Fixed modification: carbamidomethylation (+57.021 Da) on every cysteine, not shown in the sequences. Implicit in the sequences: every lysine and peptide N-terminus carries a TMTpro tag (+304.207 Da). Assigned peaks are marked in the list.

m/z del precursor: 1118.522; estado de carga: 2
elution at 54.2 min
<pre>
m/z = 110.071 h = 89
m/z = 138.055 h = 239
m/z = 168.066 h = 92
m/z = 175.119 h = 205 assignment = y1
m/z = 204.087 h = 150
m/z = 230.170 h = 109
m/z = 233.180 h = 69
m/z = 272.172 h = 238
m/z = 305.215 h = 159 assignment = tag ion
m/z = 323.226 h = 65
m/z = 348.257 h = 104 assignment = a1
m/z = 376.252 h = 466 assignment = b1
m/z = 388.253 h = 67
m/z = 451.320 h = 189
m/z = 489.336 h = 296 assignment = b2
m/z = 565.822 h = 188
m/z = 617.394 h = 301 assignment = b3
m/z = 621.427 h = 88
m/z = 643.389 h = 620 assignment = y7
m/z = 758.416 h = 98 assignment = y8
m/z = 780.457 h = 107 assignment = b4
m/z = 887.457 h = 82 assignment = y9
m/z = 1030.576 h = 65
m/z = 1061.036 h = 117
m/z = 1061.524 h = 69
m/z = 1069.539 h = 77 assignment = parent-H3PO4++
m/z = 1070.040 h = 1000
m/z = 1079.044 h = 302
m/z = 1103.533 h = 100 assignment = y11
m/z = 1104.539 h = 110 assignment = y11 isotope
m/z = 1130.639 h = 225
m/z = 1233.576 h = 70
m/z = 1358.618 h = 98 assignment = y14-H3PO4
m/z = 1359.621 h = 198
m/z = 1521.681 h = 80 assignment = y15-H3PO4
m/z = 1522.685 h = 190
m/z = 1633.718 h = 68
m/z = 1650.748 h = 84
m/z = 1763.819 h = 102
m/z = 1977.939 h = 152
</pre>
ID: ALQYGS[+79.9663]ESEEDAALAAAR
How sure: good
Modifications: phosphorylation on S6
Formula: C85[13C]7H148N23[15N]2O37P
Calculated mass: 2235.0381 Da
Matched intensity: 41%
Backbone bonds with an ion: 9 of 17
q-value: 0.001
Protein: Protein polybromo-1 (PBRM1, Q86U86)
Taxon: Homo sapiens
Observed mass: 2235.029 Da
Peptide ends: one end was not made by the enzyme

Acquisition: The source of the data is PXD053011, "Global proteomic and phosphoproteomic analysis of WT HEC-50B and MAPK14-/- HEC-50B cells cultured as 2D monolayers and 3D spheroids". This one is from Homo sapiens. Sample details: strain: HEC-50B; material: cells; time: 12 days culture; extract: phosphopeptides (Fe-NTA enrichment); mixed conditions: wild type and MAPK14 knockout, 2D monolayer and 3D spheroid; fraction: 4. The sample was digested using trypsin. The measurements used Orbitrap Exploris 480 as the mass spectrometer and HCD for fragmentation.